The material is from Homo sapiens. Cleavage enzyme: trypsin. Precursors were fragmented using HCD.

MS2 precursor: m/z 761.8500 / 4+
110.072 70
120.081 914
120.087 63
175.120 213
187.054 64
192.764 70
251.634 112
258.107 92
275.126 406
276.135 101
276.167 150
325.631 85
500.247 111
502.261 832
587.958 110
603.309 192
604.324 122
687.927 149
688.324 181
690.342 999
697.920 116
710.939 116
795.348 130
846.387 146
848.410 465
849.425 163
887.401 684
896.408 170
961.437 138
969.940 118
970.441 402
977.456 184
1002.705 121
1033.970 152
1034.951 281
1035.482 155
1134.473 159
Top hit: HHSQSTEVQAHPYSTTFQ[Deamidated]ESASTPETR
Confidence in the match: 0.60
Alternatives: HHSQSTEVQAHPYSTTFQESASTPETR picked at isotope +1 [0.25]
Taxon: Homo sapiens
Annotated peaks (first sequence):
110.072,H immonium
120.081,F immonium
175.120,y1
251.634,y4(2+)
275.126,b2
276.167,y2
502.261,y4
603.309,y5
690.342,y6
848.410,y8
887.401,b16-18(2+)
896.408,b16(2+)
961.437,b17-17(2+)
969.940,b17(2+)
970.441,y17(2+)
977.456,y9